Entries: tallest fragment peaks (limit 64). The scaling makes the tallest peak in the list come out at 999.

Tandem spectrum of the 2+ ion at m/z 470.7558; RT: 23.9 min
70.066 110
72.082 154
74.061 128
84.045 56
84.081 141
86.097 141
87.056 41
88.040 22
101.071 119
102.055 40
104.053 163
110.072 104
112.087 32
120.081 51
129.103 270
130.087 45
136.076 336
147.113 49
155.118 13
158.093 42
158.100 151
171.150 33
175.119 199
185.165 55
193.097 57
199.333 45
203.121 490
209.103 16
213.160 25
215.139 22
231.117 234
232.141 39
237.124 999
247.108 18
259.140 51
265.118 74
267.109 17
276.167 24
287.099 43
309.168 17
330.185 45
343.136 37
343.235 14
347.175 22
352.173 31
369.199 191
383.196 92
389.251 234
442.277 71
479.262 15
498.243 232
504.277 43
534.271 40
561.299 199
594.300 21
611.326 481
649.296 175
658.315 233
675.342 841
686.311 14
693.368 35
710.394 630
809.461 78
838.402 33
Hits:
1. MVVLEHGR, probability 0.99
Calculated mass: 939.4960 Da | Precursor error: +1.1 ppm | Bond coverage: 7 of 7 | Observed mass: 939.497 Da
Peak annotations: y6 at 710.394, a2 at 203.121, y5 at 611.326, b2 at 231.117, y4 at 498.243, y1 at 175.119, y3 at 369.199, Imm-M at 104.053, Imm-V at 72.082, Imm-L/I at 86.097, Imm-H at 110.072, y7 at 809.461, Imm-E-H2O at 84.045, b3 at 330.185, y1-NH3 at 158.093, Imm-E at 102.055, y2 at 232.141, y6-NH3 at 693.368, Imm-R-NH3 at 112.087, y3-NH3 at 352.173, y5-NH3 at 594.300, int(VLEH) at 479.262
Probable co-eluting peptide: TYNGDLTR (2+, m/z 470.23): b2 at 265.118, y2 at 276.167, y3 at 389.251, y4 at 504.277, y5 at 561.299, y6 at 675.342, y7 at 838.402

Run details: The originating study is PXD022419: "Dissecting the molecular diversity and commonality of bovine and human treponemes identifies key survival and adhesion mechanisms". Sample conditions: organism: Treponema phagedenis; material: cell pellet. Proteins were subjected to digestion with trypsin. MS/MS acquired on Q Exactive.